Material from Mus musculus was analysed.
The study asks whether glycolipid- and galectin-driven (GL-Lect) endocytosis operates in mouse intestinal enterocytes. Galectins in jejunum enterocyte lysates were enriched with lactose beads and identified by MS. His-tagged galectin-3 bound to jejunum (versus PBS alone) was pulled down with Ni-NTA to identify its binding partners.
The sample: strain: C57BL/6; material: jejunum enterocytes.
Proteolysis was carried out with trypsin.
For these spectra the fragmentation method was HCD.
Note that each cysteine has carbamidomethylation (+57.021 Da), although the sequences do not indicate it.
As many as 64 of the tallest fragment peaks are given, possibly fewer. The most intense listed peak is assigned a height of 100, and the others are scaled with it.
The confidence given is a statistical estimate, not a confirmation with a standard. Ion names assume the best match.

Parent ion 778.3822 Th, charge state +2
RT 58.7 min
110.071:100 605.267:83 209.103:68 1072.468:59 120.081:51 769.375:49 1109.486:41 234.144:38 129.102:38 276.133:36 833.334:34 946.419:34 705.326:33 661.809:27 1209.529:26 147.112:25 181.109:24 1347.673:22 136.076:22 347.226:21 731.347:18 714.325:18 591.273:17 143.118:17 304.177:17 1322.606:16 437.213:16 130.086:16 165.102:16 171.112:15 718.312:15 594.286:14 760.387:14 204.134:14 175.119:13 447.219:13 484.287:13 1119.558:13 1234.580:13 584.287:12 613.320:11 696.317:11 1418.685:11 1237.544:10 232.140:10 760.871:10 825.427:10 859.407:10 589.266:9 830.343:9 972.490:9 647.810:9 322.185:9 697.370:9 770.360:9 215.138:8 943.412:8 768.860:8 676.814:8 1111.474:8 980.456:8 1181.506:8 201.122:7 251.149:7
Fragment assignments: 147.112 y1 +K; 204.134 y2 +G; 447.219 y4 +NE; 594.286 y5 +F; 731.347 y6 +H; 859.407 y7 +Q; 972.490 y8 +I; 1119.558 y9 +F; 1234.580 y10 +D; 1347.673 y11 +L; 1418.685 y12 +A; 209.103 b2 +HA; 322.185 b3 +L; 437.213 b4 +D; 584.287 b5 +F; 697.370 b6 +I; 825.427 b7 +Q; 676.814 b11++; 705.326 b12++ +G; 129.102 y1-H2O; 130.086 y1-NH3; 714.325 y6-NH3; 304.177 b3-H2O; 696.317 b12-H2O++; 181.109 a2; 769.375 precursor-H2O++; 110.071 immonium H; 120.081 immonium F
Proposed sequence: HALDFIQHFNEGK
Assignment confidence: 0.90
PTMs: none
Molecular formula: C71H102N20O20
Precursor mass error: -5.2 ppm
Intensity explained: 48%
Backbone bonds with an ion: 11 of 12
Order not shown by the fragments: N10-E11